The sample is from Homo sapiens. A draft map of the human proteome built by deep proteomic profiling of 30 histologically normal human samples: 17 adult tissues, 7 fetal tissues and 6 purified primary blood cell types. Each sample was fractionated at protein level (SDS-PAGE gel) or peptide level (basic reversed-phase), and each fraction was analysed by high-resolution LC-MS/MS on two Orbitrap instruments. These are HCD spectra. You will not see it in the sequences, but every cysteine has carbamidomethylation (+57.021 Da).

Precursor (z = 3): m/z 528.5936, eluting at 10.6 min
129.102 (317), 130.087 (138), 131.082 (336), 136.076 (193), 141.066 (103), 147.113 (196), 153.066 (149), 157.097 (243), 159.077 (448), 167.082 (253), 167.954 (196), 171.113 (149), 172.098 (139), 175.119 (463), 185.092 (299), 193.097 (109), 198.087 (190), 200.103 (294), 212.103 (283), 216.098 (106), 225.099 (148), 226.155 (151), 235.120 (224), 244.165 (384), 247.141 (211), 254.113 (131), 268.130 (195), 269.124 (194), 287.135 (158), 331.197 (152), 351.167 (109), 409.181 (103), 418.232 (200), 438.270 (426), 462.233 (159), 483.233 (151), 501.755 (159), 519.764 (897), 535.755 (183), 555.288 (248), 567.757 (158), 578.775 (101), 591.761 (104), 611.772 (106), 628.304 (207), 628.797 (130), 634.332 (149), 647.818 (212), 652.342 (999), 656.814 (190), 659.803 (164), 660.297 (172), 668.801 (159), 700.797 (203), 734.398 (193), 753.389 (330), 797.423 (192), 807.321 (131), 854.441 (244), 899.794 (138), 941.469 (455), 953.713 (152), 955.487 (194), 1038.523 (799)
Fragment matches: 147.113 is y1; 244.165 is y2; 331.197 is y3; 418.232 is y4; 555.288 is y5; 652.342 is y6; 753.389 is y7; 854.441 is y8; 941.469 is y9; 1038.523 is y10; 519.764 is y10(2+); 159.077 is b2; 129.102 is y1-H2O; 130.087 is y1-NH3; 226.155 is y2-H2O; 157.097 is y3-H2O(2+); 634.332 is y6-H2O; 462.233 is y9-H2O(2+); 141.066 is b2-H2O; 212.103 is b3-H2O; 131.082 is a2; 167.082 is internal-PS-H2O; 185.092 is internal-PS; 198.087 is internal-QS-H2O; 200.103 is internal-AQ; 216.098 is internal-QS; 225.099 is internal-HS; 235.120 is internal-PH; 269.124 is internal-SAQ-H2O; 287.135 is internal-SAQ; 409.181 is internal-PHSS
Shortlist:
1. ASAQSTPSTTPHSSPK | 99%
Modifications: none
Molecular formula: C65H106N20O26
Monoisotopic mass: 1582.7587 Da
Bond coverage: 11 of 15
Protein: Putative monooxygenase p33MONOX (KIAA1191, Q96A73)
Residues: 170-185
Observed mass: 1582.759 Da
Residues whose order the peaks leave open: A1-S2, A3-T6